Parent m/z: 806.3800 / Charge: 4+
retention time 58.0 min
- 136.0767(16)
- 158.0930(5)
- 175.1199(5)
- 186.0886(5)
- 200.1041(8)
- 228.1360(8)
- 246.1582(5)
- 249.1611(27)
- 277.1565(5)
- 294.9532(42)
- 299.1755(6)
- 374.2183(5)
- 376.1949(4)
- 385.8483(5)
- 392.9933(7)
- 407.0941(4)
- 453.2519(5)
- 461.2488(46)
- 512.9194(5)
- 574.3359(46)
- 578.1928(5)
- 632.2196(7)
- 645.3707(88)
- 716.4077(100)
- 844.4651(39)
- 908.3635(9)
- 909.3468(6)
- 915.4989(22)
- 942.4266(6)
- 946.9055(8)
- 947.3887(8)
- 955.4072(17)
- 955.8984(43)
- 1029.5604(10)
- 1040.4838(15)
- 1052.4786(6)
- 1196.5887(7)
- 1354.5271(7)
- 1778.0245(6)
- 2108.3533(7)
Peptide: YC(cam)VAC(cam)QELDSDVDKDNPALNAQAALSQAR [good]
Modifications: carbamidomethylation on C2 and carbamidomethylation on C5 | Chemical formula: C132H212N40O50S2 | Protein match: Protein ZNRD2 (ZNRD2, O60232) | Residues: 69-97 | Organism: Homo sapiens
Fragment assignments:
136.0767  Imm-Y
158.0930  y_1-NH3
175.1199  y_1
186.0886  NA internal
200.1041  AQ internal
228.1360  LN internal
246.1582  y_2
299.1755  ALN internal
374.2183  y_3
461.2488  y_4
574.3359  y_5
645.3707  y_6
716.4077  y_7
844.4651  y_8
915.4989  y_9
1029.5604  y_10

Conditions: The analysed material came from Homo sapiens. Fragmentation was done with HCD.